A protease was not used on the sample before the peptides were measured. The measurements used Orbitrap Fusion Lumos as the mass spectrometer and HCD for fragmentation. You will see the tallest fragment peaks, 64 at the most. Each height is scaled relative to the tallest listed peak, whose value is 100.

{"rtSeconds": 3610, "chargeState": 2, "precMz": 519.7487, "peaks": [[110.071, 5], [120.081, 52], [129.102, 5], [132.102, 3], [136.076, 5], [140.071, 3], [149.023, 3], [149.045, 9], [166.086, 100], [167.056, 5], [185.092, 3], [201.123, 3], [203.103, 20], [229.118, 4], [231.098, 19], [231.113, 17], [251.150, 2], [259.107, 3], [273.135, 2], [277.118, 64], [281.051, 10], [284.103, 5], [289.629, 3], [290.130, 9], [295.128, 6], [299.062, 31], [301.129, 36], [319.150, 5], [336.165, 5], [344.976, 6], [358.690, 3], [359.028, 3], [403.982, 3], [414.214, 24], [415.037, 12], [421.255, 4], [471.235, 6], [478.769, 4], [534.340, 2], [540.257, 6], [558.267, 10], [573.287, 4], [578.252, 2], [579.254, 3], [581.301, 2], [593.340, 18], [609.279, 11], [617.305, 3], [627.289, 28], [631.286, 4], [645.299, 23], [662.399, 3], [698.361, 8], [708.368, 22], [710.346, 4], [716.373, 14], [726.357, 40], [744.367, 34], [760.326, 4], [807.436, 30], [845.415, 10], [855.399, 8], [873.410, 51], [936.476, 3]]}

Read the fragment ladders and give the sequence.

The neutral mass is 1037.483 Da for the 2+ precursor at m/z 519.7487.

Here is the b series, read from the N-terminus and starting from a proton (1.007):
b2 301.129: +300.122 = a gap that could be H + Y, or N + W
b3 414.214: +113.085 = L/I
b4 471.235: +57.021 = G
b5 558.267: +87.032 = S
b6 645.299: +87.032 = S
b7 744.367: +99.068 = V
b8 873.410: +129.043 = E
Going from the last b ion to the whole peptide (MH+ minus water): 147.07 = F

Together the steps give <gap 300.122>LGSSVEF, with each open stretch written as its mass. I and L are not distinguished.

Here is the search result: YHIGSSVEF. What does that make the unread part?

300.122 = YH (calculated 300.122)
The whole peptide comes to 1037.482 Da, against 1037.483 measured.

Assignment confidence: 0.99
Matched peaks: 166.086 is y1 | 277.118 is y2-H2O | 120.081 is imm(F) | 873.410 is b8 | 726.357 is b7-H2O | 301.129 is b2 | 744.367 is b7 | 627.289 is b6-H2O | 414.214 is b3 | 645.299 is b6 | 716.373 is a7 | 845.415 is a8 | 558.267 is b5 | 855.399 is b8-H2O | 295.128 is y2 | 471.235 is b4 | 540.257 is b5-H2O | 110.071 is imm(H) | 136.076 is imm(Y) | 229.118 is internal VE | 617.305 is a6 | 201.123 is internal VE-CO | 251.150 is internal HI | 273.135 is a2
Likely co-fragmented peptide: TEVDARLSF, 2+, precursor 519.27. Ions: 231.098 is b2 | 593.340 is y5 | 708.368 is y6 | 807.436 is y7 | 936.476 is y8